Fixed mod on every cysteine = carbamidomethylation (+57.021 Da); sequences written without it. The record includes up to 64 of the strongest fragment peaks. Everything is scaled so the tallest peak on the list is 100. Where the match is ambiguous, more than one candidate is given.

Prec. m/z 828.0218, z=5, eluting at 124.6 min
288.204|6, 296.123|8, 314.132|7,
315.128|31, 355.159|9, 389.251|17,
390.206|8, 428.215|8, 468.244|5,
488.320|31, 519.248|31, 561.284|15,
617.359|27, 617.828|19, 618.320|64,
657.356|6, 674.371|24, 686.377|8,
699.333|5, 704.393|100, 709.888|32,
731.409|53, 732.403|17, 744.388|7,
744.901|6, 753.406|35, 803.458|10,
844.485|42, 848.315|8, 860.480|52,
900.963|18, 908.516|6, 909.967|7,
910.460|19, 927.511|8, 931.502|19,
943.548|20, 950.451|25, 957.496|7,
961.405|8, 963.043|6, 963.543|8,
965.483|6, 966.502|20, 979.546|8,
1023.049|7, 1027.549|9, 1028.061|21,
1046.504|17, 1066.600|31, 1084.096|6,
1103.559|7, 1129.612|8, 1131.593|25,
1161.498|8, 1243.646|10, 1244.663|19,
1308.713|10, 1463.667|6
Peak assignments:
288.204	y2
296.123	internal PDT-H2O
314.132	internal PDT
389.251	y3
488.320	y4
561.284	b10++
617.359	y5
617.828	b11++
674.371	b12++
686.377	y6-H2O
704.393	y6
709.888	b13++
744.388	b14-H2O++
744.901	b14-NH3++
753.406	b14++
803.458	y7
860.480	y8
900.963	b17-H2O++
909.967	b17++
910.460	b25+++
957.496	b18-H2O++
966.502	b18++
1023.049	b19++
1046.504	y19++
1103.559	b10-H2O
1131.593	y11
1244.663	y12
Best hit: KSVRHPETGEIIASPDTLITEDMAHYIAEAGVSEVTIR - fairly confident
Monoisotopic mass: 4135.0896 Da
Mass error: -4.1 ppm
Backbone bonds with an ion: 18 of 37
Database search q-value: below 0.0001
Protein's organism: Streptococcus mutans
Observed mass: 4135.073 Da

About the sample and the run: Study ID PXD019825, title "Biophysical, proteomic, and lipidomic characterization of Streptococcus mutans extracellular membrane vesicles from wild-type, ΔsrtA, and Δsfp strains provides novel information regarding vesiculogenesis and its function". The sample under study is from Streptococcus mutans serotype C. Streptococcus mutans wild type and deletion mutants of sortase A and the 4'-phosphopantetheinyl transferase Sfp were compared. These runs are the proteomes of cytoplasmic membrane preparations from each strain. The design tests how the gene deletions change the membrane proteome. Experimental condition: material: cytoplasmic membrane; medium: Terleckyj defined medium; genotype: sfp deletion. Protease used: trypsin. Note that the instrument was Q Exactive HF.